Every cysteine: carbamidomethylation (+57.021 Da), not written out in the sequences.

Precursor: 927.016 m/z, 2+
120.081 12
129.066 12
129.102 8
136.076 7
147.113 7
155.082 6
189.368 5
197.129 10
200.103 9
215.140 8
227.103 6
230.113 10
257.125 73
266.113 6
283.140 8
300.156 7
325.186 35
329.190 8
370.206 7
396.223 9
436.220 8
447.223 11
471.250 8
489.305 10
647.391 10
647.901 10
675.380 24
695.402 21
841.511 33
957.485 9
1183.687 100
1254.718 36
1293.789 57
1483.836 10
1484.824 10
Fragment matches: 147.11 -> y1 +K | 489.31 -> y4 +QLT | 675.38 -> y5 +W | 1183.69 -> y10 | 1254.72 -> y11 +A | 1483.84 -> y13 +TQ | 129.07 -> b2 +GA | 257.13 -> b3 +Q | 370.21 -> b4 +I | 471.25 -> b5 +T | 129.10 -> y1-H2O | 197.13 -> IT-H2O internal | 200.10 -> AQ internal | 215.14 -> IT internal | 230.11 -> TQ internal | 325.19 -> PLN internal | 396.22 -> APLN internal | 1484.82 -> y13 iso1
Best match: GAQITQAPLNALWQLTK
Chance of being right: 99%
Monoisotopic mass: 1852.0207 Da | Backbone bonds with an ion: 9 of 16 | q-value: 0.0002 | Organism: Mycobacterium tuberculosis | Residues whose order the peaks leave open: G1-A2, P8-L12, Q14-T16

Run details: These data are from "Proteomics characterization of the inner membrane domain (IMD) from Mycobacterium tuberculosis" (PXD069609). The sample derives from Mycobacterium tuberculosis TBR27. The sample: material: inner membrane domain fraction; medium: Middlebrook 7H9 with OADC. Proteins were digested with trypsin. Instrument | Q Exactive.